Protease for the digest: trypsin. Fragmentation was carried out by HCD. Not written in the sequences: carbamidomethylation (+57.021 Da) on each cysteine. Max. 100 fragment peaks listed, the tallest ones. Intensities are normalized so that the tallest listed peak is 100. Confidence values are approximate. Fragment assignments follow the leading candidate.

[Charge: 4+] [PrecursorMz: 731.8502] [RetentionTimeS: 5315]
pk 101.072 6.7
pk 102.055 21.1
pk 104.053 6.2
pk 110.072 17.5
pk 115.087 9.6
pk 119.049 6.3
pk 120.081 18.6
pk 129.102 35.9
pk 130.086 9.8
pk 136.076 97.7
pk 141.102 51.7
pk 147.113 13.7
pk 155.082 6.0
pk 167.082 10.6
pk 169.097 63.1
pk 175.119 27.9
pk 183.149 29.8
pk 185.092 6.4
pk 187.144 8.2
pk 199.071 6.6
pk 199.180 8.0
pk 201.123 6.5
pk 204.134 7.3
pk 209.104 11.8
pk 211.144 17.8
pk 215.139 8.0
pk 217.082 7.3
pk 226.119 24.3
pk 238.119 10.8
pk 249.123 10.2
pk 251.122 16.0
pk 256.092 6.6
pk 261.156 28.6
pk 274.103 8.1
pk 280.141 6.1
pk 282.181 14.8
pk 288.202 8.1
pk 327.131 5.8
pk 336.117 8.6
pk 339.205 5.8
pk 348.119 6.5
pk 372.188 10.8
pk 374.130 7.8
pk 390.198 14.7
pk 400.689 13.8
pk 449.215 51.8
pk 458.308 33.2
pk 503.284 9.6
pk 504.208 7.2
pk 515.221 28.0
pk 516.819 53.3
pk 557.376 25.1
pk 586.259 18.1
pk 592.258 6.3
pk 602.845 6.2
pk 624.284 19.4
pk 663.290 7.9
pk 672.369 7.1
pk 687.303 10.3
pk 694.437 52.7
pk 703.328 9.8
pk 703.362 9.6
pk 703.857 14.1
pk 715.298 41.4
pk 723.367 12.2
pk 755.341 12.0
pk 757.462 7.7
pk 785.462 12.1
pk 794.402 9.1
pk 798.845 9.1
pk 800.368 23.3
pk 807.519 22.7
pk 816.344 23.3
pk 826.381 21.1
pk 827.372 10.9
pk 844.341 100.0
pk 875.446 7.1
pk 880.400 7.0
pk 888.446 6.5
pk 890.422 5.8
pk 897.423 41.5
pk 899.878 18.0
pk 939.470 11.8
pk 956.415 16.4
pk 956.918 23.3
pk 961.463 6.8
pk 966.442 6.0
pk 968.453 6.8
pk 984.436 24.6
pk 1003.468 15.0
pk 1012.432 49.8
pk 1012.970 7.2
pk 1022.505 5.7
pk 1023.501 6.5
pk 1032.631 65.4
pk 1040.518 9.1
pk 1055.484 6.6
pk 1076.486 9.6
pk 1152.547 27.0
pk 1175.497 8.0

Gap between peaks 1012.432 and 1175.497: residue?
Difference 163.065, in line with tyrosine (Y) (residue mass 163.063).

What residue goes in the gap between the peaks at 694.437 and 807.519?
The residue mass of leucine or isoleucine (L/I) is 113.084, which matches the gap of 113.082.

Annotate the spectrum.
- 175.119: y1
- 288.202: y2
- 458.308: y4
- 557.376: y5
- 694.437: y6
- 807.519: y7
- 1032.631: y9
- 516.819: y9 2+
- 602.845: y11 2+
- 875.446: y17 2+
- 515.221: b4
- 586.259: b5
- 715.298: b6
- 844.341: b7
- 1012.432: b9
- 1175.497: b10
- 339.205: y6-NH3 2+
- 687.303: a6
- 816.344: a7
- 984.436: a9
- 256.092: int(GDT-H2O)
- 274.103: int(GDT)
- 336.117: int(YGD)
- 374.130: int(SNGD)
- 504.208: int(PAYGD)
- 101.072: imm(Q)
- 102.055: imm(E)
- 110.072: imm(H)
- 136.076: imm(Y)

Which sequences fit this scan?
RNEDAEEPAYGDTASNGDPQIHVGLLR
Certainty: almost certain

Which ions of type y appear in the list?
y1, y2, y4, y5, y6, y7, y9, y11 and y17.

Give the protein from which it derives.
Protein WWC3 (WWC3, Q9ULE0), residues 708 to 734.

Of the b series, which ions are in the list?
b4, b5, b6, b7, b9 and b10.

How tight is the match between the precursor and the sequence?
+0.7 ppm, based on a calculated m/z of 731.8497.